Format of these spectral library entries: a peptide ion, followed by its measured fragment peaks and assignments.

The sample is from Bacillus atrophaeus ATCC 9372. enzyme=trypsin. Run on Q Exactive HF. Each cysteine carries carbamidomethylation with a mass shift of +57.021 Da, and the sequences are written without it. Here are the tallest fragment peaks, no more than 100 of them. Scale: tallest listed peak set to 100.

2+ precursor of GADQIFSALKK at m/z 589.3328
* 84.045 : 8 [Q-17 immonium]
* 84.081 : 21 [K-17 immonium]
* 86.097 : 20 [L/I immonium]
* 88.040 : 7 [D immonium]
* 101.071 : 45 [a2]
* 101.107 : 2 [K immonium]
* 110.071 : 5
* 120.080 : 9 [F immonium]
* 129.066 : 36 [b2]
* 129.102 : 53 [y1-18]
* 130.086 : 10 [y1-17]
* 133.061 : 25
* 136.075 : 9
* 147.112 : 24 [y1]
* 159.076 : 3 [int SA]
* 169.133 : 3
* 172.108 : 5
* 173.128 : 3
* 175.118 : 8
* 185.163 : 2
* 187.070 : 4 [int AD]
* 197.128 : 5
* 200.103 : 4
* 209.053 : 2
* 214.154 : 3 [int QI-28]
* 215.139 : 2
* 216.096 : 3 [a3]
* 226.081 : 8 [b3-18]
* 227.066 : 4
* 232.140 : 7
* 235.143 : 4
* 242.149 : 3 [int QI]
* 242.185 : 7 [int LK]
* 244.092 : 94 [b3]
* 257.196 : 5 [y2-18]
* 261.119 : 24
* 263.138 : 4
* 272.159 : 3 [int SAL]
* 275.207 : 21 [y2]
* 288.133 : 9 [int FSA-18]
* 304.162 : 2
* 306.144 : 11 [int FSA]
* 312.154 : 6
* 315.129 : 4 [int ADQ]
* 325.187 : 3
* 340.149 : 2
* 344.155 : 4 [a4]
* 353.181 : 4
* 354.138 : 4 [b4-18]
* 355.123 : 6 [b4-17]
* 357.175 : 7 [int DQI]
* 372.150 : 27 [b4]
* 372.199 : 2
* 383.187 : 3
* 388.290 : 9 [y3]
* 391.233 : 7
* 401.208 : 7
* 401.701 : 3
* 419.227 : 11 [int IFSA]
* 439.228 : 2
* 440.215 : 9
* 441.211 : 2
* 450.197 : 4
* 457.241 : 10 [a5]
* 458.781 : 11 [y8-18(2+)]
* 459.270 : 19 [y8-17(2+)]
* 459.330 : 5 [y4]
* 467.787 : 3 [y8(2+)]
* 468.208 : 6 [b5-17]
* 485.235 : 6 [b5]
* 485.785 : 4
* 507.781 : 5
* 512.249 : 3
* 525.303 : 14 [y9(2+)]
* 530.258 : 4
* 530.341 : 2
* 532.312 : 4
* 546.270 : 3
* 546.359 : 31 [y5]
* 560.821 : 5 [y10(2+)]
* 571.815 : 4
* 580.814 : 3 [precursor-17(2+)]
* 587.280 : 7
* 607.318 : 2
* 625.299 : 2
* 664.336 : 6
* 675.418 : 5 [y6-18]
* 693.428 : 100 [y6]
* 730.415 : 5
* 750.339 : 7
* 801.401 : 7
* 806.512 : 46 [y7]
* 858.470 : 3
* 899.486 : 3
* 900.472 : 2
* 907.987 : 3
* 917.540 : 9 [y8-17]
* 929.507 : 3
* 934.569 : 6 [y8]
* 1049.591 : 12 [y9]
P(correct): 99%

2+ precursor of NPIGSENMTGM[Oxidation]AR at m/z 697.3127
* 115.770 : 11
* 129.102 : 27
* 137.057 : 13
* 147.113 : 16
* 159.250 : 14
* 175.119 : 32 [y1]
* 183.149 : 40
* 184.106 : 15 [a2]
* 189.637 : 12
* 211.144 : 15
* 212.102 : 25 [b2]
* 221.128 : 49
* 242.149 : 20
* 244.164 : 17
* 249.121 : 15
* 256.163 : 13
* 268.166 : 16 [int PIG]
* 273.190 : 14
* 307.175 : 33 [b3-18]
* 308.158 : 50 [b3-17]
* 312.176 : 42
* 325.185 : 52 [b3]
* 450.213 : 16 [y4]
* 487.260 : 15 [y5-64]
* 546.319 : 19
* 551.257 : 27 [y5]
* 560.282 : 19
* 572.791 : 16
* 608.288 : 17
* 639.320 : 68
* 640.305 : 28
* 657.289 : 15
* 658.226 : 13
* 680.298 : 16
* 682.293 : 14 [y6]
* 732.342 : 17 [y7-64]
* 749.707 : 12
* 796.341 : 24 [y7]
* 845.466 : 15
* 913.427 : 19
* 925.384 : 15 [y8]
* 948.403 : 17
* 972.500 : 20
* 1005.438 : 91 [y10-64]
* 1008.517 : 39
* 1069.439 : 100 [y10]
* 1082.417 : 25
* 1136.580 : 19
P(correct): 99%